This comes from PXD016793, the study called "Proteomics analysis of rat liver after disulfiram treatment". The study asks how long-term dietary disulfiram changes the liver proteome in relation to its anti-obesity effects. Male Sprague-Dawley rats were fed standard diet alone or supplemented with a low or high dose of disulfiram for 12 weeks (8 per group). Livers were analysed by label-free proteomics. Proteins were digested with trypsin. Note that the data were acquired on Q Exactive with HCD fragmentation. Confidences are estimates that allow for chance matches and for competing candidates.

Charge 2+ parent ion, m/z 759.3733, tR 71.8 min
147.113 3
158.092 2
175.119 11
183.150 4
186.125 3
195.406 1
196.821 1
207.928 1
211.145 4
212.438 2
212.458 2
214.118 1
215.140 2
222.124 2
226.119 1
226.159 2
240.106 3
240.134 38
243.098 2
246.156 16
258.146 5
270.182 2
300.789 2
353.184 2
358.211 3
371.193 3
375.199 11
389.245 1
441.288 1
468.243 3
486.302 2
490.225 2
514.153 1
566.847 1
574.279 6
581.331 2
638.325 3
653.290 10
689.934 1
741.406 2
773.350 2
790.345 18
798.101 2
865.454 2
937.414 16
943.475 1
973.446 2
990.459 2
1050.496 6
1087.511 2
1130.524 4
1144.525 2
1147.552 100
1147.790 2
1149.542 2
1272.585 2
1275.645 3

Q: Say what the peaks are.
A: 175.119 (y1) | 246.156 (y2) | 375.199 (y3) | 490.225 (y4) | 653.290 (y5) | 790.345 (y6) | 937.414 (y7) | 1050.496 (y8) | 1147.552 (y9) | 574.279 (y9²⁺) | 1275.645 (y10) | 638.325 (y10²⁺) | 243.098 (b2) | 371.193 (b3) | 468.243 (b4) | 581.331 (b5) | 865.454 (b7) | 1272.585 (b10) | 158.092 (y1-NH3) | 1130.524 (y9-NH3) | 353.184 (b3-H2O) | 183.150 (PL-CO internal) | 211.145 (PL internal) | 240.134 (EK-H2O internal) | 258.146 (EK internal) | 358.211 (PLF internal)

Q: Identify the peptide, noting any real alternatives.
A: (ac)-AEKPLFHYDEAR - 99%

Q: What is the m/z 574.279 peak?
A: You are looking at y9²⁺ at m/z 574.279, which corresponds to the last 9 residues (PLFHYDEAR), charge 2+.

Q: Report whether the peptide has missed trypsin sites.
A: Count: 0.

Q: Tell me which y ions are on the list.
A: y1, y2, y3, y4, y5, y6, y7, y8, y9 and y10.